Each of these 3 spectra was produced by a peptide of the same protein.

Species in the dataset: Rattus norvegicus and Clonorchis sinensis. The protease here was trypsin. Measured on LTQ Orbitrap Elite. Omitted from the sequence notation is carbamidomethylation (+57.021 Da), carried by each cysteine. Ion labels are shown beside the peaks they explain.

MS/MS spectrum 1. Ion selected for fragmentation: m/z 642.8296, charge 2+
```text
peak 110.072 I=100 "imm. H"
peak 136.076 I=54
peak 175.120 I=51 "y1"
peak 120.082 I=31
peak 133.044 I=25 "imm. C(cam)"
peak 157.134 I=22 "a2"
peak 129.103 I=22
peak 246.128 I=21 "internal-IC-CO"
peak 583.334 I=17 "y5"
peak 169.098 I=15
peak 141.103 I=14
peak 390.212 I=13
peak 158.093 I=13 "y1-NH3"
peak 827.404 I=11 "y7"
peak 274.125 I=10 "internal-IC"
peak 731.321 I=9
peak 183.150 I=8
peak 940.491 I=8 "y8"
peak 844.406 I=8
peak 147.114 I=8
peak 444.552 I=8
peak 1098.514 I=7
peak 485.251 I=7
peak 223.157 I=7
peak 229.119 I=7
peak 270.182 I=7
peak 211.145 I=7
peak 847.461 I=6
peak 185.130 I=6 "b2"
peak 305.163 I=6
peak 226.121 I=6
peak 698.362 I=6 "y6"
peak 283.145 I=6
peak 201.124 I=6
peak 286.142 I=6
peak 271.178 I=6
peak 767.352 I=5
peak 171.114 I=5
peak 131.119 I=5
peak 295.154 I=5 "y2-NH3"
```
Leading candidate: AICLEDGTLHR
Estimated confidence: 99%

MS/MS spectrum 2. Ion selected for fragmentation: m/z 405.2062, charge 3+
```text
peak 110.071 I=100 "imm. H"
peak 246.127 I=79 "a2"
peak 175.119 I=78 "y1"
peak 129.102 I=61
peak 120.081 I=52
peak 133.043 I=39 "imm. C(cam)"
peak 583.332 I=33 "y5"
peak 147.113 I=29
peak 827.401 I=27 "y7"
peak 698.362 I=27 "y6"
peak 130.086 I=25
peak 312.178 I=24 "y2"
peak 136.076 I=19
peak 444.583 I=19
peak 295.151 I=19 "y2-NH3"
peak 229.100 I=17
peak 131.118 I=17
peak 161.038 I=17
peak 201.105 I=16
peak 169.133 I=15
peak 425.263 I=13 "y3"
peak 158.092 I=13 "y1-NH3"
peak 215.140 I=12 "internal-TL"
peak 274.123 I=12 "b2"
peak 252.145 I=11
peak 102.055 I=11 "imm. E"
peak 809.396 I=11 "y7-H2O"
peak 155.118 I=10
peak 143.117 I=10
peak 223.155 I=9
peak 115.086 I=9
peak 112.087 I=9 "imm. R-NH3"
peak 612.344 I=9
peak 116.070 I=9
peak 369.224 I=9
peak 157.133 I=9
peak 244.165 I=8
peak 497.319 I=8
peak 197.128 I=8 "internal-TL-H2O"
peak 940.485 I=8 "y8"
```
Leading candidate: ICLEDGTLHR
Estimated confidence: 99%

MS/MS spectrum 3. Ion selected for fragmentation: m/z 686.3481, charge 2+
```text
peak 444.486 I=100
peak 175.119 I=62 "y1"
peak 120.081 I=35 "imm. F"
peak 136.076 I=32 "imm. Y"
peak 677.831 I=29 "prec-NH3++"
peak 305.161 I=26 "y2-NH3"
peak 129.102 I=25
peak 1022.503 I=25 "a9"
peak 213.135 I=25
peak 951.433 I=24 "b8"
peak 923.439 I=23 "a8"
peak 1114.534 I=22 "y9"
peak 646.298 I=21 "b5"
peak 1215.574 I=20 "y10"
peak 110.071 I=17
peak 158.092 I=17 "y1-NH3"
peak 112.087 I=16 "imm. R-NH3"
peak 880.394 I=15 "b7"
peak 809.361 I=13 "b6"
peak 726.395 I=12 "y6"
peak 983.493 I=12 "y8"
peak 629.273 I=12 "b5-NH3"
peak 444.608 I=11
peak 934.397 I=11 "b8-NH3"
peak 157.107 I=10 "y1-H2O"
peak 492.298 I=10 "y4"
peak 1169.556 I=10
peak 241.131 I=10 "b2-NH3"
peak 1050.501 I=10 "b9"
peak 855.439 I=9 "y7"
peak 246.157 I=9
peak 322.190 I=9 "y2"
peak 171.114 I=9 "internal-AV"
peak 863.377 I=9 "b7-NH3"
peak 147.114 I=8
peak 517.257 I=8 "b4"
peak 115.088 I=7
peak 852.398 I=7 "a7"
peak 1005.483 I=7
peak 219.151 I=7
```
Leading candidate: RTMQEYAAVFR
Estimated confidence: 99%

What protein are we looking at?
Succinate dehydrogenase flavoprotein subunit 1 SDH1 (CSKR_112810, A0A8T1MTS0, Clonorchis sinensis).

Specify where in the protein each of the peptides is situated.
AICLEDGTLHR (220-230), ICLEDGTLHR (221-230), RTMQEYAAVFR (503-513).

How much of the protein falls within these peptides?
Sequence coverage: 22/651 residues, 3%.